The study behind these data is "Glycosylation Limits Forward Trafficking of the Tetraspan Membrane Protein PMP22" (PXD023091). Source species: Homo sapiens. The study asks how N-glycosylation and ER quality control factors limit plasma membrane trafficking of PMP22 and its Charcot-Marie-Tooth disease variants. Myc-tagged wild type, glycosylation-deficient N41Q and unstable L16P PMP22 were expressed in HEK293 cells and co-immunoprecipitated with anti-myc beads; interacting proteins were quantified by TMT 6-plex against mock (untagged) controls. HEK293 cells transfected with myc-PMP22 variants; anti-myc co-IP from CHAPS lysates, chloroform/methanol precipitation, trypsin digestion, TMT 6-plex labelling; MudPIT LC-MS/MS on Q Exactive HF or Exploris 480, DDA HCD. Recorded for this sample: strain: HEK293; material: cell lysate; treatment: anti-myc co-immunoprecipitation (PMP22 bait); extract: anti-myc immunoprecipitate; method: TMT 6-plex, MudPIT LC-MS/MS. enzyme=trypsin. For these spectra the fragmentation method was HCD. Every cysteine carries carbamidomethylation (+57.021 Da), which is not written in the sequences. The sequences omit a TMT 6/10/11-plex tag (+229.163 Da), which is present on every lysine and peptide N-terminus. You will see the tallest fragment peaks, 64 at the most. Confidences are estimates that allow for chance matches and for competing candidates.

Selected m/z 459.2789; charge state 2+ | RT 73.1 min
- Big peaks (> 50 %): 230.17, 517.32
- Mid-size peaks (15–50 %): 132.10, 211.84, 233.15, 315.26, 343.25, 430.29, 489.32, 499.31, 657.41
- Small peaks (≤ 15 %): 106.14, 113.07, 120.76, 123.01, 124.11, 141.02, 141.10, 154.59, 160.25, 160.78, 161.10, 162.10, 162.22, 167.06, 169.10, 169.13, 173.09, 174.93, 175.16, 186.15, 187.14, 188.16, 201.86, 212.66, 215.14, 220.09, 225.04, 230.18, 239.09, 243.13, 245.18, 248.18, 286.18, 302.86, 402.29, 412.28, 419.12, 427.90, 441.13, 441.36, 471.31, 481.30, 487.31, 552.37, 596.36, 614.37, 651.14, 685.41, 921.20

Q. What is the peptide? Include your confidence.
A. LSSPATL 99%

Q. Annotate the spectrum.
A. 132.10 [y1]; 141.10 [PA-CO internal]; 169.10 [PA internal]; 173.09 [AT internal]; 215.14 [y2-H2O]; 230.17 [cleaved tag]; 233.15 [y2]; 286.18 [y3-H2O]; 315.26 [a1]; 343.25 [b1]; 402.29 [a2]; 412.28 [b2-H2O]; 430.29 [b2]; 489.32 [a3]; 499.31 [b3-H2O]; 517.32 [b3]; 596.36 [b4-H2O]; 614.37 [b4]; 657.41 [a5]; 685.41 [b5]

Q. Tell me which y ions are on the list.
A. y1 and y2.

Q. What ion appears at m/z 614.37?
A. That peak, m/z 614.37, is b4: the first 4 residues (LSSP), charge 1+.